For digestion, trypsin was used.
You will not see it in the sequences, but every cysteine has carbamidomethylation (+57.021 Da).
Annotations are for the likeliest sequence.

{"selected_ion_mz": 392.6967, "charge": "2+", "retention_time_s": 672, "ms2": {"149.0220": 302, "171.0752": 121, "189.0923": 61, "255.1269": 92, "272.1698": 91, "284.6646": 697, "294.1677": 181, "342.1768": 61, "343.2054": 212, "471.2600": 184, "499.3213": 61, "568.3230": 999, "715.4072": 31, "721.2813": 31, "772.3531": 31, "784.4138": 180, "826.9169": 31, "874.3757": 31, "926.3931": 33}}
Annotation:
* 272.1698 = y(2)
* 343.2054 = y(3)
* 471.2600 = y(4)
* 568.3230 = y(5)
* 284.6646 = y(5)^2
* 342.1768 = y(6)^2
ID: TDPQAPR (prob. 99%)
Modifications: none
Monoisotopic mass: 783.3875 Da
Precursor error: -11.0 ppm
Matched intensity: 65%
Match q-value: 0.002
Neutral mass: 783.379 Da
Order not fixed by the main ion series: P6-R7